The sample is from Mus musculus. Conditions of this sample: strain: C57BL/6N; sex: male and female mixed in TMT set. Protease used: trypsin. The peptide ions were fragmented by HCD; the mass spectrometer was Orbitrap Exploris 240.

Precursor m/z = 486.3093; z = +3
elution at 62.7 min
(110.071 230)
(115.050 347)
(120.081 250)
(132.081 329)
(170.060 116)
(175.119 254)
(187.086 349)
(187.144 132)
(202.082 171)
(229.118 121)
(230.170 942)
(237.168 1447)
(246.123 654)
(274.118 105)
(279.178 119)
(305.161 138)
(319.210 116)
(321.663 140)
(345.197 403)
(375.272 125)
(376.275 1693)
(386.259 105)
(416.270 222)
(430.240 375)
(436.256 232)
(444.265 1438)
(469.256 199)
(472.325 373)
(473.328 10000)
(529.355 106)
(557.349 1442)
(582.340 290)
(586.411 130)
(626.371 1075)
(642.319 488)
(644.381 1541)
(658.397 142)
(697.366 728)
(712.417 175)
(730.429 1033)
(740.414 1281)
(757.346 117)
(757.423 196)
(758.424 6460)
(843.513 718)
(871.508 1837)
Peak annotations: 376.275 [y1+] | 473.328 [y2+] | 237.168 [y2++] | 586.411 [y3+] | 345.197 [b1+] | 444.265 [b2+] | 557.349 [b3+] | 644.381 [b4+] | 758.424 [b5+] | 871.508 [b6+] | 626.371 [b4-H2O+] | 740.414 [b5-H2O+] | 416.270 [a2+] | 529.355 [a3+] | 730.429 [a5+] | 843.513 [a6+] | 202.082 [internal-SN] | 230.170 [tag ion]
Interpretation: [TMT6plex]-DVLSNLIPK[TMT6plex]
How sure: almost certain, 99%
Mods: a TMT 6/10/11-plex tag on the N-terminus and a TMT 6/10/11-plex tag on K9
Mass error: -0.4 ppm
From protein: Citrate synthase, mitochondrial (Cs, Q9CZU6)
Location: 35-43
Protein's organism: Mus musculus
Residues whose order the peaks leave open: none